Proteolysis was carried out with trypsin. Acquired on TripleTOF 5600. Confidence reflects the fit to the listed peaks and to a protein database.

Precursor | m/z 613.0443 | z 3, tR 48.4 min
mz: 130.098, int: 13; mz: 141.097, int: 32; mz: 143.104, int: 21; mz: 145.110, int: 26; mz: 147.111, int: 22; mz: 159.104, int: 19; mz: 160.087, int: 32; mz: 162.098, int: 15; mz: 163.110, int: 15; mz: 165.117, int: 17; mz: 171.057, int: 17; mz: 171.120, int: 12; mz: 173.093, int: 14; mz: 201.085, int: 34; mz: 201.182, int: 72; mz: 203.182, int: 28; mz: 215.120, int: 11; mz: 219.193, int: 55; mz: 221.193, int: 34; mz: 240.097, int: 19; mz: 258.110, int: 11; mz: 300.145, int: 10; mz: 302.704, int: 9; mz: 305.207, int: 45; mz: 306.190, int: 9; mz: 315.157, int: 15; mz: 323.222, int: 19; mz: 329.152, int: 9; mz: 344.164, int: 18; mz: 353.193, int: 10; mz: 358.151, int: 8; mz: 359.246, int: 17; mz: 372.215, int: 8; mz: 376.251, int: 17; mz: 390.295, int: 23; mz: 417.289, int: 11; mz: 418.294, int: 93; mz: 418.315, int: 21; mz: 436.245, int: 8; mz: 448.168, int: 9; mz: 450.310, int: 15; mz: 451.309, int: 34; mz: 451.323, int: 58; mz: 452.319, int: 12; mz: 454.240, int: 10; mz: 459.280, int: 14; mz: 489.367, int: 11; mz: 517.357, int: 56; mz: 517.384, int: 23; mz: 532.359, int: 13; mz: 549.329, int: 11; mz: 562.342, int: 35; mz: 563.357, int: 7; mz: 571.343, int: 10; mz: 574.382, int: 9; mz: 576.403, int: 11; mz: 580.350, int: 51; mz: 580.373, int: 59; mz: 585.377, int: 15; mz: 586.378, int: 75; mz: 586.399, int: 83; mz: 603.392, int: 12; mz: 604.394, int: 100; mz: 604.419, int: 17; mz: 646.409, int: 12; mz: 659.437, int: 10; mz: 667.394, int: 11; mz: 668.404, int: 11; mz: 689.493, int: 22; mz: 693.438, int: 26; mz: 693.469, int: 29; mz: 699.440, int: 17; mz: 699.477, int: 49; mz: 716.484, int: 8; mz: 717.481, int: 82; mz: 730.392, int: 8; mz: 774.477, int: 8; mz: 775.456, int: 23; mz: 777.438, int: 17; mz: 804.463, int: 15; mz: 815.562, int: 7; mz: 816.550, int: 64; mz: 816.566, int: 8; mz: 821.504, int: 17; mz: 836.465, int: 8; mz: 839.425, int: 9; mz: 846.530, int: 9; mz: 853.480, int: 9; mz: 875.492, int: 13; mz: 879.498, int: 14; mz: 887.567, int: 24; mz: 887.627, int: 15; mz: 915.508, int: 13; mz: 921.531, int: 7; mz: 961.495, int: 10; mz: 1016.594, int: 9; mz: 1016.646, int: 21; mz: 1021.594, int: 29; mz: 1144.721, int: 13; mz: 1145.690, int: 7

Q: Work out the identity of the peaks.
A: 390.295 is a1, 418.294 is b1, 451.323 is y1, 489.367 is a2, 517.357 is b2, 562.342 is y2-H2O, 576.403 is a3, 580.350 is y2, 586.378 is b3-H2O, 604.394 is b3, 693.438 is y3, 699.477 is b4-H2O, 717.481 is b4, 804.463 is y4-NH3, 816.550 is b5, 821.504 is y4, 1016.646 is b7, 1021.594 is y6

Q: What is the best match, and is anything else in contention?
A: (itraq8)-LVSIVAEQLEK(itraq8) - 99%

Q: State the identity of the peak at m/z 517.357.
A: m/z 517.357 is due to b2, that is, the first 2 residues (LV), charge 1+.

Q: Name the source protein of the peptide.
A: UDP-N-acetylglucosamine--peptide N-acetylglucosaminyltransferase 110 kDa subunit (Ogt, Q8CGY8), residues 489 to 499.